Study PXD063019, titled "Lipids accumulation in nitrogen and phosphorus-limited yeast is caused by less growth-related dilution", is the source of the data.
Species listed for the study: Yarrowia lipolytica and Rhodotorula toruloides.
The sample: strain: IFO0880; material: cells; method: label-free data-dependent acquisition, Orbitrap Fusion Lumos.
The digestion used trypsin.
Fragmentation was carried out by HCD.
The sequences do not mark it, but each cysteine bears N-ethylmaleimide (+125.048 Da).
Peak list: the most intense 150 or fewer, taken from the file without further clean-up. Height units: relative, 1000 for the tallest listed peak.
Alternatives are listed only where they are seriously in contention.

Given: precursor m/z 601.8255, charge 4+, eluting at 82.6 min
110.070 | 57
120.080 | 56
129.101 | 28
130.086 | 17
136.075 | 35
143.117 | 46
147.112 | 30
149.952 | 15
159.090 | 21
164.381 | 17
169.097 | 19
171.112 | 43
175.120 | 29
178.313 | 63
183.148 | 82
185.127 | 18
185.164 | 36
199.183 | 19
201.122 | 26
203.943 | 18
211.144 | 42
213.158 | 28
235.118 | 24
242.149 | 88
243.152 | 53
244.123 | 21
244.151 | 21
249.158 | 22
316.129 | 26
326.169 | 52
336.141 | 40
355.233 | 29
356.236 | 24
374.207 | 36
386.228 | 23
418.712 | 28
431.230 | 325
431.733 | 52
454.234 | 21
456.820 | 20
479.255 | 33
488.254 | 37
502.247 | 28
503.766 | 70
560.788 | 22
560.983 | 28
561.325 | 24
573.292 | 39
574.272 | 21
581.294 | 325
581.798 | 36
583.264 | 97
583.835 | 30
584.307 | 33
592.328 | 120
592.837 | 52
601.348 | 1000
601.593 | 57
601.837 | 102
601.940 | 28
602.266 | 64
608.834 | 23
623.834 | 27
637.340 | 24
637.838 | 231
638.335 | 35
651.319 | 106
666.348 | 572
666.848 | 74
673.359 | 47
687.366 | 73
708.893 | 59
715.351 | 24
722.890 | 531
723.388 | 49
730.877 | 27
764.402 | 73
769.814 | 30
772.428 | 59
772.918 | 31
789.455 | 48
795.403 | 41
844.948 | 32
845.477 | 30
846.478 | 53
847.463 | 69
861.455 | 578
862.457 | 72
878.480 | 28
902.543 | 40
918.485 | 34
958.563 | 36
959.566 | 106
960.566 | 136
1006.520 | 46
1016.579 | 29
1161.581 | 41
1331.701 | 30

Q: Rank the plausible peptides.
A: AVPHRPGYQPLDLVPLYCLK, 0.99

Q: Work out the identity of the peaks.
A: 110.070: imm. H; 129.101: y1-H2O; 130.086: y1-NH3; 136.075: imm. Y; 143.117: a2; 147.112: y1; 171.112: b2; 183.148: internal-PL-CO; 185.164: internal-LV-CO; 211.144: internal-PL; 213.158: internal-LV; 235.118: internal-PH; 326.169: internal-PLD; 374.207: internal-PLY; 431.230: y6++; 431.733: y6++ isotope; 454.234: internal-QPLD; 488.254: y3; 503.766: b9++; 561.325: b5; 602.266: internal-PLYC; 608.834: b11++; 651.319: y4; 666.348: b12++; 666.848: b12++ isotope; 715.351: internal-PLYCL; 722.890: b13++; 723.388: b13++ isotope; 764.402: y5; 772.428: b14++; 861.455: y6; 862.457: y6 isotope; 1006.520: b9; 1331.701: b12

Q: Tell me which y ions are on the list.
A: y1, y3, y4, y5 and y6.

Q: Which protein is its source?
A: BY PROTMAP: gi|472580707|gb|EMS18485.1| Pol II transcription elongation factor [Rhodosporidium toruloides NP11] gi|647402933|emb|CDR49121.1| RHTO0S23e01068g1_1 [Rhodosporidium toruloides] (FGENESH: predicted gene_1.53, A0A0K3C6C1, Rhodotorula toruloides), residues 97 to 116.

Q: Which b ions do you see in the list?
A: b2, b5, b9, b11, b12, b13 and b14.